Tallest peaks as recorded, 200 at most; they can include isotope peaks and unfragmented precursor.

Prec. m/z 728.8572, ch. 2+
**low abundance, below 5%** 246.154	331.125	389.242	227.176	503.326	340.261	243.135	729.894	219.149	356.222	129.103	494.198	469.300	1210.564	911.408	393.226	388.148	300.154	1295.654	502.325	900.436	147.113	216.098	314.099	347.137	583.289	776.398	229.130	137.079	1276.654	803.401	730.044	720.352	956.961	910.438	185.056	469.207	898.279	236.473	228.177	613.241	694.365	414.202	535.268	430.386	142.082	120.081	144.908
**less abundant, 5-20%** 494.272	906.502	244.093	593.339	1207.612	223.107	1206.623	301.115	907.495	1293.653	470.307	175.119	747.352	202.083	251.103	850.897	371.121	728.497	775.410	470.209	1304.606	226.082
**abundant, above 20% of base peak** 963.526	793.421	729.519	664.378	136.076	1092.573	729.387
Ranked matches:
- YSNEGIEAVTFAR, probability 99%
Molecular formula: C64H97N17O22
Bond coverage: 12 of 12
Species: Trichoplusia ni
Annotation: immonium F = 120.081, immonium Y = 136.076, immonium Y iso1 = 137.079, y1 = 175.119, int(SN) = 202.083, int(NE-CO) = 216.098, a2 = 223.107, int(NE-H2O) = 226.082, y2-NH3 = 229.130, int(IE) = 243.135, int(NE) = 244.093, y2 = 246.154, b2 = 251.103, int(EGI) = 300.154, int(NEG) = 301.115, int(SNE) = 331.125, b3-H2O = 347.137, int(SNEG) = 388.148, y3 = 393.226, int(NEGI) = 414.202, b4 = 494.198, y4 = 494.272, y5 = 593.339, y6 = 664.378, precursor-NH3^2 = 720.352, y7-H2O = 775.410, y7-NH3 = 776.398, y7 = 793.421, y8 = 906.502, y9 = 963.526, y10 = 1092.573, y11 = 1206.623, y12 = 1293.653

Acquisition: The study covers Spodoptera frugiperda and Trichoplusia ni. Experimental condition: strain: High Five; material: cells; extract: tryptic peptides, high pH reversed-phase prefractionated; method: MaxQuant Andromeda peak list, HCD FTMS. Proteins were cut into peptides with trypsin. Note that fragments of known charge are reported as if singly charged.